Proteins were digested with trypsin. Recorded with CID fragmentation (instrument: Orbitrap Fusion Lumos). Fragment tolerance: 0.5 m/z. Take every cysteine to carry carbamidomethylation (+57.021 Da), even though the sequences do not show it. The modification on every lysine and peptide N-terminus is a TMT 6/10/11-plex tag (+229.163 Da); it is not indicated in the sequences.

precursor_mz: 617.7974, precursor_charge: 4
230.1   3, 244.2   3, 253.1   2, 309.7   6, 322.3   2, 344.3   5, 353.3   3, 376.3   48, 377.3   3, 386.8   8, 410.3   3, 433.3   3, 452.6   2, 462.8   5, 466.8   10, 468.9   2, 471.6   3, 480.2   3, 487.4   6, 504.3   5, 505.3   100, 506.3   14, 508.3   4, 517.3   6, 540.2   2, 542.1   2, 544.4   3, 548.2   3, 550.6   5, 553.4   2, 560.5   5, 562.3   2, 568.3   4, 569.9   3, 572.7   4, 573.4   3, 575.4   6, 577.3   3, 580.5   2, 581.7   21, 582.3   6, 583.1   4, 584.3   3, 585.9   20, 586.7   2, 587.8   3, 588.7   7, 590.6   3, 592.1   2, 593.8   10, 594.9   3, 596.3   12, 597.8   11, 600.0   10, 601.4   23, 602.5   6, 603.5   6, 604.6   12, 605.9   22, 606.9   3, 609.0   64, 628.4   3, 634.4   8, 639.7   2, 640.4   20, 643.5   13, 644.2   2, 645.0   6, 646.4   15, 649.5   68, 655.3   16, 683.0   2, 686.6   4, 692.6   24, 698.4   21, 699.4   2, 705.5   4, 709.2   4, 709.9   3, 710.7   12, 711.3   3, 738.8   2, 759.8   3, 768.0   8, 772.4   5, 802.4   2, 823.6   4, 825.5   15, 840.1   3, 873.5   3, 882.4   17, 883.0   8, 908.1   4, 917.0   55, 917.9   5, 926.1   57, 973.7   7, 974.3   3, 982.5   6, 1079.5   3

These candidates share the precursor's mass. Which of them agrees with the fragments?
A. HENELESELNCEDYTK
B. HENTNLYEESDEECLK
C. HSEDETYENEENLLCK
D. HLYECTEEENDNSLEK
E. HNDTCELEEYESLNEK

The answer is D. Matches (b and y ions) = 3 for A, 4 for B, 5 for C, 22 for D and 9 for E.

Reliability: very high, 99%
Labelled peaks: 376.3 is y1, 377.3 is y1 iso1, 466.8 is b5++, 480.2 is b2, 505.3 is y2, 506.3 is y2 iso1, 581.7 is b7++, 601.4 is y3-NH3, 602.5 is y3-NH3 iso1, 643.5 is b3, 646.4 is b8++, 705.5 is y4, 710.7 is b9++, 768.0 is b10++, 772.4 is b4, 825.5 is b11++, 882.4 is b12++, 917.0 is b13-H2O++, 926.1 is b13++